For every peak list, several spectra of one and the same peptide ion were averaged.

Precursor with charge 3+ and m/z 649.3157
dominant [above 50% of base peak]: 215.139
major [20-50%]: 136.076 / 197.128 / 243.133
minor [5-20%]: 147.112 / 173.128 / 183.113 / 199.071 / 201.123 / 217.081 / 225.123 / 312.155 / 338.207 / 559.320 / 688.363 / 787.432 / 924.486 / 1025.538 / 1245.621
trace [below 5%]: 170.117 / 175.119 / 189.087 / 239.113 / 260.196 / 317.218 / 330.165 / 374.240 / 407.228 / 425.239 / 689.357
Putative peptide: E[Glu->pyro-Glu]ILSEM[Oxidation]GYTHVENAGGLK 99%
Formula: C84H132N22O29S | Calculated monoisotopic mass: 1944.9251 Da | Intensity explained: 63% | From protein: Thiosulfate sulfurtransferase PspE (pspE, P23857)
Labelled peaks: 197.128 = a2; 136.076 = Imm-Y; 924.486 = y9; 787.432 = y8; 147.112 = y1; 688.363 = y7; 217.081 = internal SE; 1025.538 = y10; 225.123 = b2; 201.123 = internal LS; 183.113 = internal LS-18; 312.155 = internal LSE-18; 199.071 = internal SE-18; 338.207 = b3; 173.128 = internal LS-28; 1245.621 = y12; 559.320 = y6; 317.218 = y3; 330.165 = internal LSE; 189.087 = internal SE-28; 407.228 = b4-18; 425.239 = b4; 374.240 = y4; 689.357 = y7 isotope; 260.196 = y2; 239.113 = internal TH

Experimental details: Organism of origin: Escherichia coli. How were the ions fragmented? By HCD.